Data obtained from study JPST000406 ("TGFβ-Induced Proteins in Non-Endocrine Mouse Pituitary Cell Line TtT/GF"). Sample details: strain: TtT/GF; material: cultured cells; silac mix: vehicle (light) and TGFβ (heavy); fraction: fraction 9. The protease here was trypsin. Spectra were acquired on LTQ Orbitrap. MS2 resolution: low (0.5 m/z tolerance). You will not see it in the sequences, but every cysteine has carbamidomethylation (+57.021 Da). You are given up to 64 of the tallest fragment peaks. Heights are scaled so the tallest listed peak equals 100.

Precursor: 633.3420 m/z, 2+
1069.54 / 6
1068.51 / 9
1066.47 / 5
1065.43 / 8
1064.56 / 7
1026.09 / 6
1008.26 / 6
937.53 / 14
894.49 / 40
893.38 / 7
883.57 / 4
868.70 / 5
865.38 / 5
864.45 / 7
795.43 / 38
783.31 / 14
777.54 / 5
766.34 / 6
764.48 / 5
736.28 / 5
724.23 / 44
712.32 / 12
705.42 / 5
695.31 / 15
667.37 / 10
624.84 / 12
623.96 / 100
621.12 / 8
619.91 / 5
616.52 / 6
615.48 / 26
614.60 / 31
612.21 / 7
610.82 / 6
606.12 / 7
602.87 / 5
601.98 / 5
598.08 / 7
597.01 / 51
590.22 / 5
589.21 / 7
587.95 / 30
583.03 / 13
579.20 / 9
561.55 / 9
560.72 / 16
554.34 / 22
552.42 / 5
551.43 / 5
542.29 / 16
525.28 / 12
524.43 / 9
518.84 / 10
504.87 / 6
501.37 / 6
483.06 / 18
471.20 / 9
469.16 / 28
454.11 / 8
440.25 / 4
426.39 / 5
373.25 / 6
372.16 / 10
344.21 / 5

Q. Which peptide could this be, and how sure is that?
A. SGNIVAGIANESK(+6), almost certain

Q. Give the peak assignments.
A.
prec-H2O^2 623.96
y7 724.23
y9 894.49
y8 795.43
y5 554.34
b6 542.29
b8-NH3 695.31
b9 783.31
b6-NH3 525.28
b8 712.32
b4 372.16
y6 667.37
b5 471.20
b5-NH3 454.11
b9-NH3 766.34
a4 344.21

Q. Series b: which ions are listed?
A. b4, b5, b6, b8 and b9.